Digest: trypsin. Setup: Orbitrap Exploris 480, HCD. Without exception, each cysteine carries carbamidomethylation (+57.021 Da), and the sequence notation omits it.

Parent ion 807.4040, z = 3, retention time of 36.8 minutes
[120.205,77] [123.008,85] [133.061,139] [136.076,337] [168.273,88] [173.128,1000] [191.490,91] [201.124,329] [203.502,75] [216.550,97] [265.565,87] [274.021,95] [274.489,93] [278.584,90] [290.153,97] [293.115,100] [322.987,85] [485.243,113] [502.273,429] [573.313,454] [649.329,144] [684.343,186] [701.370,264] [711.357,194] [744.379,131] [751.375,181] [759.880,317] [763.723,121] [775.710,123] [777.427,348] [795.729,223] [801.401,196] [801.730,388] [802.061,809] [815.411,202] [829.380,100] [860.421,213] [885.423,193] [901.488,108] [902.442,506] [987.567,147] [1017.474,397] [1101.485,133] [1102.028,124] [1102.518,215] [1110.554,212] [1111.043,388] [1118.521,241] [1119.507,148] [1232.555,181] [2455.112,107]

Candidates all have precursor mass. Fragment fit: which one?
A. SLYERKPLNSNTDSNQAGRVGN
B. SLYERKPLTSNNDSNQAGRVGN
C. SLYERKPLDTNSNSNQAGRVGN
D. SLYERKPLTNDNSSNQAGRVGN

A = SLYERKPLNSNTDSNQAGRVGN. Ion types: b and y; matched: 16 for A, 14 for B, 13 for C and 13 for D.

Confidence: 0.99
Fragment annotation: 133.061 = y1, 502.273 = y5, 573.313 = y6, 701.370 = y7, 815.411 = y8, 902.442 = y9, 1017.474 = y10, 1118.521 = y11, 1232.555 = y12, 1110.554 = y20++, 201.124 = b2, 649.329 = b5, 777.427 = b6, 987.567 = b8, 759.880 = b13++, 860.421 = b15++, 485.243 = y5-NH3, 684.343 = y7-NH3, 885.423 = y9-NH3, 1101.485 = y11-NH3, 1102.028 = y20-NH3++, 751.375 = b13-NH3++, 173.128 = a2, 801.401 = prec-H2O+++, 801.730 = prec-NH3+++, 293.115 = int. YE, 136.076 = immonium Y, 802.061 = prec-NH3+++ isotope